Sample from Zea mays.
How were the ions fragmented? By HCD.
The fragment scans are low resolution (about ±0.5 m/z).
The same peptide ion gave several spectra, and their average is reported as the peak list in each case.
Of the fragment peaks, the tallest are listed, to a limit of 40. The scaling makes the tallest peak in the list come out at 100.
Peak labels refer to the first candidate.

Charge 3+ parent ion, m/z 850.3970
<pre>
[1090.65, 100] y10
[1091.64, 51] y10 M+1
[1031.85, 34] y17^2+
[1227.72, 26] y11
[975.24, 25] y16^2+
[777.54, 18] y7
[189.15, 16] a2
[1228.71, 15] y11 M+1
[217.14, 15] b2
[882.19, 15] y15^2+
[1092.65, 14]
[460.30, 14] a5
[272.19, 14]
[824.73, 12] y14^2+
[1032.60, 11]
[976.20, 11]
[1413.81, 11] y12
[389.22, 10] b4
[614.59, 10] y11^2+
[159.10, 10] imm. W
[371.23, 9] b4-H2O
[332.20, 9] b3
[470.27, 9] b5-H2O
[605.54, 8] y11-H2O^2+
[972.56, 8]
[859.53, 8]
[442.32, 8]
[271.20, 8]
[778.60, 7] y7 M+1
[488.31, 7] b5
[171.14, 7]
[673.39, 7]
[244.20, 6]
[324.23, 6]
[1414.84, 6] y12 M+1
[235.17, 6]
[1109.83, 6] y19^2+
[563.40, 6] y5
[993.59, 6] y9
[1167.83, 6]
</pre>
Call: SEDGVLWDSFWHPTDTILSGMR, probability 0.99
PTMs: none
Calculated monoisotopic mass: 2548.1693 Da
Matched intensity: 79%
Backbone bonds with an ion: 13 of 21
Order not shown by the fragments: S1-E2, S9-F10, T14-D15, T16-I17, L18-R22